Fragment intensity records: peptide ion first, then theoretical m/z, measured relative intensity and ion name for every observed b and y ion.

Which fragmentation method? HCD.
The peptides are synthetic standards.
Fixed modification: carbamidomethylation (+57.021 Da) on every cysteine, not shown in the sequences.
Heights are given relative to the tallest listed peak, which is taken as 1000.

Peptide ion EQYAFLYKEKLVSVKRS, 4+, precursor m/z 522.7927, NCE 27
106.050 Th / 26 <y1+>
195.627 Th / 2 <y3++>
245.161 Th / 4 <y4++>
258.108 Th / 49 <b2+>
262.151 Th / 7 <y2+>
288.677 Th / 17 <y5++>
338.211 Th / 21 <y6++>
390.246 Th / 25 <y3+>
391.915 Th / 19 <y10+++>
394.753 Th / 26 <y7++>
421.172 Th / 3 <b3+>
446.270 Th / 64 <y11+++>
483.964 Th / 239 <y12+++>
489.314 Th / 16 <y4+>
532.987 Th / 471 <y13+++>
556.666 Th / 626 <y14+++>
576.346 Th / 83 <y5+>
587.369 Th / 49 <y10++>
611.021 Th / 1000 <y15+++>
653.707 Th / 15 <y16+++>
668.901 Th / 79 <y11++>
675.415 Th / 25 <y6+>
707.374 Th / 7 <b11++>
725.443 Th / 44 <y12++>
788.499 Th / 6 <y7+>
798.977 Th / 48 <y13++>
834.496 Th / 14 <y14++>

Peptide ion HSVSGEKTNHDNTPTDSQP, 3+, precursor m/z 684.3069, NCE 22
116.071 Th / 542 <y1+>
244.129 Th / 56 <y2+>
331.161 Th / 58 <y3+>
597.263 Th / 118 <b6+>
644.289 Th / 44 <y6+>
653.792 Th / 52 <b12++>
704.316 Th / 188 <b13++>
803.366 Th / 123 <b15++>
860.880 Th / 294 <b16++>
904.396 Th / 203 <b17++>
957.427 Th / 55 <y18++>
968.425 Th / 1000 <b18++>

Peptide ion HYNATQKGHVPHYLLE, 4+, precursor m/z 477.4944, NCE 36
148.060 Th / 1000 <y1+>
261.145 Th / 145 <y2+>
301.130 Th / 599 <b2+>
346.502 Th / 11 <b9+++>
379.525 Th / 20 <b10+++>
411.876 Th / 28 <b11+++>
415.172 Th / 87 <b3+>
450.720 Th / 31 <b8++>
457.562 Th / 748 <b12+++>
486.210 Th / 159 <b4+>
511.916 Th / 164 <b13+++>
519.249 Th / 214 <b9++>
536.283 Th / 40 <y14+++>
549.611 Th / 21 <b14+++>
568.783 Th / 648 <b10++>
587.257 Th / 54 <b5+>
617.310 Th / 213 <b11++>
674.351 Th / 10 <y5+>
685.839 Th / 537 <b12++>
715.316 Th / 68 <b6+>
767.371 Th / 46 <b13++>
771.404 Th / 10 <y6+>
843.411 Th / 26 <b7+>
885.452 Th / 18 <y15++>
900.432 Th / 35 <b8+>
1037.491 Th / 24 <b9+>
1136.560 Th / 84 <b10+>
1233.612 Th / 43 <b11+>

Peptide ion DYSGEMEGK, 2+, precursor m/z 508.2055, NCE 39
147.113 Th / 209 <y1+>
204.134 Th / 1000 <y2+>
279.098 Th / 243 <b2+>
333.177 Th / 488 <y3+>
366.130 Th / 20 <b3+>
464.217 Th / 480 <y4+>
593.260 Th / 107 <y5+>
650.281 Th / 351 <y6+>
737.313 Th / 838 <y7+>